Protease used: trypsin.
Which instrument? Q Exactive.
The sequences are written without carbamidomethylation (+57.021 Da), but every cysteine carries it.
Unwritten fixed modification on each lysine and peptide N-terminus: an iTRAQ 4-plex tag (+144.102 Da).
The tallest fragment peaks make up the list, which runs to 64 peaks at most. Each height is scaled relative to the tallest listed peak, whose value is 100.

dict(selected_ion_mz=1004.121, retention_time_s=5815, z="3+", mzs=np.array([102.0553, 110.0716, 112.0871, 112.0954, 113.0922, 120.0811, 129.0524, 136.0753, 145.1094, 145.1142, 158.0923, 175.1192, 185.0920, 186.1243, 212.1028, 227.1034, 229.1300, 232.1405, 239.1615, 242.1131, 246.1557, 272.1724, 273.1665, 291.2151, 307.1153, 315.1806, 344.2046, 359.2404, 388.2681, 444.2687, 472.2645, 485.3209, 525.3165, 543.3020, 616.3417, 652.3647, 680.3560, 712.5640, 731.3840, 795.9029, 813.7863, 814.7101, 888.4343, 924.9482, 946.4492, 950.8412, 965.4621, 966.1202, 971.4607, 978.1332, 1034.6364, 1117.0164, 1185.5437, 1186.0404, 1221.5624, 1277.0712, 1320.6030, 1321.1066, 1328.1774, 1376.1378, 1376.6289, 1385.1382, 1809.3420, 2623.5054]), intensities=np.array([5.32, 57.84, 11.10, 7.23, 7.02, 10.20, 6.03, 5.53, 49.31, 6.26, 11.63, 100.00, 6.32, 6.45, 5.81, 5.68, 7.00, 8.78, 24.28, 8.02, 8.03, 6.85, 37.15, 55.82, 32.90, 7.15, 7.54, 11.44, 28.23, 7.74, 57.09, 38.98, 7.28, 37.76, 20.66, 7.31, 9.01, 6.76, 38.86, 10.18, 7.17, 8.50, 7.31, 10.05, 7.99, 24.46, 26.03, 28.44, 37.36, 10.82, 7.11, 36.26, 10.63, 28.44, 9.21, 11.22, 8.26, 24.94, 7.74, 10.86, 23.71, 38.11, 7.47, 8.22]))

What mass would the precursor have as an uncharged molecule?
With 1.00728 as the proton mass, (m/z − 1.00728) × 3 = 3009.341 Da.

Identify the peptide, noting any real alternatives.
#1 QAQAHGS(ph)EEEEESRSATTLEQEIAR (prob. 0.98)

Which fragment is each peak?
102.0553 [imm(E)], 110.0716 [imm(H)], 112.0871 [imm(R-NH3)], 145.1094 [intact tag], 158.0923 [y1-NH3], 175.1192 [y1], 229.1300 [y2-NH3], 246.1557 [y2], 273.1665 [b1], 344.2046 [b2], 359.2404 [y3], 444.2687 [a3], 472.2645 [b3], 543.3020 [b4], 616.3417 [y5], 652.3647 [a5], 680.3560 [b5], 731.3840 [y13++], 795.9029 [y14++], 924.9482 [y16++], 971.4607 [p-H3PO4+++], 1117.0164 [y20-H3PO4++], 1185.5437 [y21-H3PO4++], 1186.0404 [y21-H3PO4++ iso1], 1320.6030 [y24-H3PO4++], 1321.1066 [y24-H3PO4++ iso1]

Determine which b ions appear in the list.
b1, b2, b3, b4 and b5.

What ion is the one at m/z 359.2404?
Ion: y3. m/z: 359.2404. Corresponds to the last 3 residues (IAR), charge 1+.

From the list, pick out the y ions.
y1, y2, y3, y5, y13, y14 and y16.